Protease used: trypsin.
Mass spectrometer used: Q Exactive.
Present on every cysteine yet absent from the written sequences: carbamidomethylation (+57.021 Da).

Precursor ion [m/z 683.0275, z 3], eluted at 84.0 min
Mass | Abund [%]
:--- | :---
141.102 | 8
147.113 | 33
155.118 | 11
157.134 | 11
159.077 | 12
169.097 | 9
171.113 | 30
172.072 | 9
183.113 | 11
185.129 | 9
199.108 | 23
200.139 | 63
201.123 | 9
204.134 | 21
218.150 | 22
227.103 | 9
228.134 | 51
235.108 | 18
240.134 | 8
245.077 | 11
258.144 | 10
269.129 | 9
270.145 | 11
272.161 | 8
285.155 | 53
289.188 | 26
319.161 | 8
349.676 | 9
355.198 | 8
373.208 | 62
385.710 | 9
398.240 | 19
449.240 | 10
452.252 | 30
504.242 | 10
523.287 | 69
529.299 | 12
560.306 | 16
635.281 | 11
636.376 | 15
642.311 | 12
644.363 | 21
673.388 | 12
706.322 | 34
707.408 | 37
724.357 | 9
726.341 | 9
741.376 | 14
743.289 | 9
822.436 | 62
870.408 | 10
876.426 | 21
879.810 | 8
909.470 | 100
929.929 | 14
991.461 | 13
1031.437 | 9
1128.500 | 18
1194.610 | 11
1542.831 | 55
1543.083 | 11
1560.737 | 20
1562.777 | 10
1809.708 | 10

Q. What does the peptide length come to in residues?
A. Its length is 20 residues.

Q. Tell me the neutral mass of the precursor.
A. Result 2046.061 Da; calc: (m/z − 1.00728) × 3.

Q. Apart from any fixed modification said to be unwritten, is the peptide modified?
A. No, none to report.

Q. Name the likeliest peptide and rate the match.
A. NLGLVDELGNLSDAIAYAAK - 0.99

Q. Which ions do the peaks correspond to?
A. {"147.113": "y1", "157.134": "int(AI-CO)", "171.113": "int(LG)", "172.072": "int(GN)", "185.129": "int(AI)", "200.139": "a2", "201.123": "y2-NH3", "218.150": "y2", "228.134": "b2", "235.108": "int(AY)", "245.077": "int(DE)", "272.161": "y3-NH3", "285.155": "b3", "289.188": "y3", "398.240": "b4", "452.252": "y4", "523.287": "y5", "636.376": "y6", "707.408": "y7", "724.357": "b7-NH3", "741.376": "b7", "822.436": "y8", "909.470": "y9"}

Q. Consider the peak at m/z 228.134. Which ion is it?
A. m/z 228.134, ion b2, the first 2 residues (NL), charge 1+.

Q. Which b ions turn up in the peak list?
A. b2, b3, b4 and b7.

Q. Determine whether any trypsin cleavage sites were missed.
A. Zero missed sites.

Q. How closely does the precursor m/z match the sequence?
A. The calculated m/z is 683.0284, so the error is -1.3 ppm.